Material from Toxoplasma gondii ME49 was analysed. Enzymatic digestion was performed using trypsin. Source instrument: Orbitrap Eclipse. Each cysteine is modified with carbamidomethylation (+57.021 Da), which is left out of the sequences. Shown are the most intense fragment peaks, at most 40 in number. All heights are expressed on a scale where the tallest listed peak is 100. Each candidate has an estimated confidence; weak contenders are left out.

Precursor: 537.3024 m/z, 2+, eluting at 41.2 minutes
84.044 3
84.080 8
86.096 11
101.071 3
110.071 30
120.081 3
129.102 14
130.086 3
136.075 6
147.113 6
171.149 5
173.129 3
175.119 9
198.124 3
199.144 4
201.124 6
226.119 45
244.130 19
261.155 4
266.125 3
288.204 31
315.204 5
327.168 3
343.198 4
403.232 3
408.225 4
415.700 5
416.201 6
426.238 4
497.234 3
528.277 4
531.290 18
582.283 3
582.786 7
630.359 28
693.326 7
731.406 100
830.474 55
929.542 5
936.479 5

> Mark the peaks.
175.119 y1, 288.204 y2, 403.232 y3, 531.290 y4, 630.359 y5, 731.406 y6, 830.474 y7, 929.542 y8, 244.130 b3, 343.198 b4, 226.119 b3-H2O, 426.238 b5-H2O, 315.204 a4, 171.149 int(VV-CO), 173.129 int(VT-CO), 199.144 int(VV), 201.124 int(VT), 84.044 imm(Q-NH3), 86.096 imm(L/I), 101.071 imm(Q)

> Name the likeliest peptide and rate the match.
GSVVTVQDIR
P(correct): 99%
Other possibilities: none found

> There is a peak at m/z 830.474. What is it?
Peak m/z 830.474 -> y7: the last 7 residues (VTVQDIR), charge 1+.